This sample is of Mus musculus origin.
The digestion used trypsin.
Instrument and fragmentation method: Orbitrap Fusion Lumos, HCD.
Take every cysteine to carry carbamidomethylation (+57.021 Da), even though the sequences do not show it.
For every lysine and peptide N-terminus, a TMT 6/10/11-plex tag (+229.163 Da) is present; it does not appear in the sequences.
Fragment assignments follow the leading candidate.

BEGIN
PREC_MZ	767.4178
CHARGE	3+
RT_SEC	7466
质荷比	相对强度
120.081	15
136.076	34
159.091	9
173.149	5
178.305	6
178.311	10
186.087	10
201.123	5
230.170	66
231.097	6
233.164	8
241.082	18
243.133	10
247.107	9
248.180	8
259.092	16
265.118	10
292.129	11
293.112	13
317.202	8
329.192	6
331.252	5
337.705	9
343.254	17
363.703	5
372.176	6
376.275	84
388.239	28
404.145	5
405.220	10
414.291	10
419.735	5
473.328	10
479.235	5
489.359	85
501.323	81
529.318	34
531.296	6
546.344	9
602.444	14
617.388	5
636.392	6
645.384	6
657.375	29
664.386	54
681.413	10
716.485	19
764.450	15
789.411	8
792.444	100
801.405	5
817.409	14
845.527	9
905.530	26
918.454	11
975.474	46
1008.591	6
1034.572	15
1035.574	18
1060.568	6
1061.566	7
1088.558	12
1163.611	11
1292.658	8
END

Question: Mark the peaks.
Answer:
m/z 376.275: y1 +K
m/z 489.359: y2 +L
m/z 602.444: y3 +L
m/z 716.485: y4 +N
m/z 845.527: y5 +E
m/z 1008.591: y6 +Y
m/z 317.202: b1 +S
m/z 388.239: b2 +A
m/z 501.323: b3 +I
m/z 664.386: b4 +Y
m/z 792.444: b5 +Q
m/z 905.530: b6 +L
m/z 1034.572: b7 +E
m/z 1163.611: b8 +E
m/z 1292.658: b9 +E
m/z 473.328: a3
m/z 636.392: a4
m/z 764.450: a5
m/z 231.097: internal EE-CO
m/z 241.082: internal EE-H2O
m/z 243.133: internal LE
m/z 259.092: internal EE
m/z 265.118: internal EY-CO
m/z 292.129: internal YQ
m/z 293.112: internal EY
m/z 372.176: internal LEE
m/z 136.076: imm(Y)
m/z 230.170: intact tag
m/z 1035.574: b7 M+1

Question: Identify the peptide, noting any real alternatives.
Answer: SAIYQLEEEYENLLK
Assignment confidence: 99%

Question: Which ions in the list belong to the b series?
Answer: b1, b2, b3, b4, b5, b6, b7, b8 and b9.

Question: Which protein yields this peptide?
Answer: Desmoplakin (Dsp, E9Q557), residues 258 to 272.

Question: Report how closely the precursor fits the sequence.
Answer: From the calculated m/z, 767.4191, an error of -1.6 ppm follows.